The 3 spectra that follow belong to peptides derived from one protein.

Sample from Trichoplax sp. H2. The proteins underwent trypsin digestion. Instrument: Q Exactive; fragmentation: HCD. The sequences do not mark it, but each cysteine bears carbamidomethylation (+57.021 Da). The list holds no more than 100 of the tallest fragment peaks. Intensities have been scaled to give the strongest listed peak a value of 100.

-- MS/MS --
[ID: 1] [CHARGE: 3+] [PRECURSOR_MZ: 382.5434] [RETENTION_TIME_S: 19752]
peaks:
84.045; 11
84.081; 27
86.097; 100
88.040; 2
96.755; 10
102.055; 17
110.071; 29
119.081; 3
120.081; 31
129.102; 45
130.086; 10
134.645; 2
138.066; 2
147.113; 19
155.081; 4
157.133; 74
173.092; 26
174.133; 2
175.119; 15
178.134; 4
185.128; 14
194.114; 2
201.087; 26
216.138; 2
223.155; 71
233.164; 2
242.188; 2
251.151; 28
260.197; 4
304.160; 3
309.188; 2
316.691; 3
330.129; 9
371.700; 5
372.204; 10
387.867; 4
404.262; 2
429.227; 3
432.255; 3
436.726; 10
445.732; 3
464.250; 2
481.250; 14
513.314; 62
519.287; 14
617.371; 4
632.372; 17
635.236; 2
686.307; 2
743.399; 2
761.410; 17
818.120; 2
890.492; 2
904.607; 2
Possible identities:
1. AIAEELSKER (prob. 99%)
Interpreted peaks: 86.097 immonium L/I; 157.133 a2; 84.081 immonium K-NH3; 102.055 immonium E; 761.410 y6; 632.372 y5; 175.119 y1; 481.250 y8++; 519.287 y4; 185.128 b2; 84.045 immonium E-H2O; 436.726 y7-H2O++; 372.204 y6-H2O++; 330.129 internal AEE; 445.732 y7++; 316.691 y5++; 304.160 y2; 432.255 y3; 743.399 y6-H2O

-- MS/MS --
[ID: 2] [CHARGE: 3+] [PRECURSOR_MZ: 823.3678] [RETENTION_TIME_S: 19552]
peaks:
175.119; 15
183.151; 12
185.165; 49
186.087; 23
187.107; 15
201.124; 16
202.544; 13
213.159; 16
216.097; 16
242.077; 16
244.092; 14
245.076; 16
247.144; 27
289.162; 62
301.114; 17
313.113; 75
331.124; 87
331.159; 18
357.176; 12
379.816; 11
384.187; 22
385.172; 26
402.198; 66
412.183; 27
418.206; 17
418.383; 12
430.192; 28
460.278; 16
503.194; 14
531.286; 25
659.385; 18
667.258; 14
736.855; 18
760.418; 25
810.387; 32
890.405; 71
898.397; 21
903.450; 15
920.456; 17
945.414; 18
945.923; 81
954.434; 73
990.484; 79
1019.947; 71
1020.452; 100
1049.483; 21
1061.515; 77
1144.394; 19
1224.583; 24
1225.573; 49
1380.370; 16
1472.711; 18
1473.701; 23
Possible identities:
1. AGSDVMQCFTFYASEDKLENR (prob. 99%)
Interpreted peaks: 1020.452 y16++ 13C; 331.124 b4; 945.923 y15-NH3++; 990.484 y8; 1061.515 y9; 313.113 b4-H2O; 954.434 y15++; 1019.947 y16++; 890.405 y14++; 402.198 a5; 289.162 y2; 810.387 y13++; 430.192 b5; 412.183 b5-H2O; 531.286 y4; 1224.583 y10; 736.855 y12++; 659.385 y5; 1472.711 y12; 418.206 y3; 245.076 internal ED; 216.097 b3; 175.119 y1; 903.450 y7; 244.092 internal EN; 357.176 internal LEN

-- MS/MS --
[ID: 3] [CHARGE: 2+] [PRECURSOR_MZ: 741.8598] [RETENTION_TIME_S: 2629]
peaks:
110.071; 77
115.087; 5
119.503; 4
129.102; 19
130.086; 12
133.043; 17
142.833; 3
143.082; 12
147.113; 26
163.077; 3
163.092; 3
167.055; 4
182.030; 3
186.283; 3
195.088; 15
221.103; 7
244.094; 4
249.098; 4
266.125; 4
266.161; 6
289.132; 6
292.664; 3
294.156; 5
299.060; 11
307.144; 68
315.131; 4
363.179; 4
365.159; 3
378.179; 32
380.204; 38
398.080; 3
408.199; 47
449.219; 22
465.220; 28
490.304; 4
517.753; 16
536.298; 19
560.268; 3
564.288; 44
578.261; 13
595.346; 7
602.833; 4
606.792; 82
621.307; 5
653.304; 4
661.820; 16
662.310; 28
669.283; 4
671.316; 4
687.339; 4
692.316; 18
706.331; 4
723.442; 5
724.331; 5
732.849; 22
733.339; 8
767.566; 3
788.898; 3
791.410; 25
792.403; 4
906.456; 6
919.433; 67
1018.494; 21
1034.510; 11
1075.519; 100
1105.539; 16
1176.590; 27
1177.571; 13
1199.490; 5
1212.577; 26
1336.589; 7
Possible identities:
1. AAQHGVGAVNEAACK (prob. 99%)
Interpreted peaks: 1075.519 y11; 606.792 y12++; 110.071 immonium H; 307.144 y2; 919.433 y9; 408.199 b4; 564.288 b6; 380.204 a4; 378.179 y3; 662.310 y13-NH3++; 465.220 b5; 147.113 y1; 1212.577 y12; 791.410 b9; 732.849 p-H2O++; 449.219 y4; 1018.494 y10; 129.102 y1-H2O; 133.043 immonium C(cam); 517.753 b11++; 1105.539 b12; 661.820 y13-H2O++; 195.088 internal HG; 578.261 y5; 143.082 b2; 130.086 y1-NH3; 1034.510 b11; 733.339 p-NH3++; 289.132 y2-H2O; 621.307 b7; 294.156 internal HGV; 115.087 a2; 315.131 internal NEA; 244.094 internal NE; 266.125 internal QH

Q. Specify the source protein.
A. Hcy-binding domain-containing protein (TRIADDRAFT_63716, B3RR62, Trichoplax adhaerens).

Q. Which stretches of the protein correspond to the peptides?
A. AGSDVMQCFTFYASEDKLENR (107-127), AAQHGVGAVNEAACK (131-145), AIAEELSKER (349-358).

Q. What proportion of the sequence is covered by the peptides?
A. In residues: 46 of 441, or 10%.